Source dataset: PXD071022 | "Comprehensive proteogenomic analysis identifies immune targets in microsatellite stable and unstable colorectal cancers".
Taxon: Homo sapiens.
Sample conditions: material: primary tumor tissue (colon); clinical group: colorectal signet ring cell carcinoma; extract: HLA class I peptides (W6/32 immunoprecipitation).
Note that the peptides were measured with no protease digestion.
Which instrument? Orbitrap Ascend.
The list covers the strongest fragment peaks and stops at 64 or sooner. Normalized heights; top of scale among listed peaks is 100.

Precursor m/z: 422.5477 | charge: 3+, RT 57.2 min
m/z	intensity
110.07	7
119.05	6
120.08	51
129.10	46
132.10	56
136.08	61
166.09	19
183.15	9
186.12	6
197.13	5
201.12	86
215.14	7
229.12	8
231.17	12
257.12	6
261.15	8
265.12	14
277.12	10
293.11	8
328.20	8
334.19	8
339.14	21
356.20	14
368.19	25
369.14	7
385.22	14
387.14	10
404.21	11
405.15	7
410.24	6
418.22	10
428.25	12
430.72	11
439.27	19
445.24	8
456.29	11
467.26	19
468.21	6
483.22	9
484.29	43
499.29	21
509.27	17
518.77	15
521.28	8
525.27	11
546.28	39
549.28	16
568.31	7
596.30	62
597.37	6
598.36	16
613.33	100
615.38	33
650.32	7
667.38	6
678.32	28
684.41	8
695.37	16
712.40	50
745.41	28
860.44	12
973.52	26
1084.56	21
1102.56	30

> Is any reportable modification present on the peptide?
No, none.

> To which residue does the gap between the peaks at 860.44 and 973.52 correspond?
For a gap of 113.08, the match is leucine or isoleucine (L/I), with residue mass 113.08.

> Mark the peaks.
y3	418.22
y4	546.28
y6	745.41
y7	860.44
y7++	430.72
y8	973.52
y9	1102.56
y9+++	368.19
b2	293.11
y9-H2O	1084.56
a2	265.12
int AKQ	328.20
int AKQG	385.22
int LDAK	428.25
Imm-Y	136.08

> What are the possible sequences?
#1 YELDAKQGRW	99%